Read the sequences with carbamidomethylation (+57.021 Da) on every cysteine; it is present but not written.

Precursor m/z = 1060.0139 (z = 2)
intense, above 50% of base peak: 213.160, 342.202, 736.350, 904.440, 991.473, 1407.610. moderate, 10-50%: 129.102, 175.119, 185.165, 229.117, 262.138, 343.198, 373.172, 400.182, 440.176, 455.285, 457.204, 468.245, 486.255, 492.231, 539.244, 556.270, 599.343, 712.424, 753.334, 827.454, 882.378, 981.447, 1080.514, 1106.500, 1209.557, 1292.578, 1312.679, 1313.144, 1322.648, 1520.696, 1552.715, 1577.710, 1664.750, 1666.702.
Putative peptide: IVELSGLDWDSPAPFTEDK
Probability: 99%
Chemical formula: C96H143N21O33 | Calculated mass: 2118.0157 Da | Precursor error: -1.2 ppm | Explained intensity: 67% | Bonds covered: 13 of 18 | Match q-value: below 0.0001 | Measured neutral mass: 2118.013 Da
Fragment ions: y6 = 736.350, b3 = 342.202, y12 = 1407.610, y8 = 904.440, y9 = 991.473, b2 = 213.160, a2 = 185.165, y10 = 1106.500, y11 = 1292.578, y15 = 1664.750, y14 = 1577.710, b6 = 599.343, y4 = 492.231, b4 = 455.285, y3-H2O = 373.172, b8 = 827.454, y13 = 1520.696, b7 = 712.424, internal VE = 229.117, y2 = 262.138, y1-H2O = 129.102
Probably co-isolated: VGNEGVITVEEAKTAETELEVVEGMQFDR, 3+, precursor 1060.52. Ions: y1 = 175.119, b4 = 400.182, b5 = 457.204, b6 = 556.270, y6 = 753.334, y7 = 882.378, y8 = 981.447, y9 = 1080.514, y10 = 1209.557, y11 = 1322.648

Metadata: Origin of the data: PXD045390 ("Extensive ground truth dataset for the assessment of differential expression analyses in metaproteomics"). The protein sample was treated with trypsin for digestion. Acquired on Orbitrap Exploris 480 with HCD.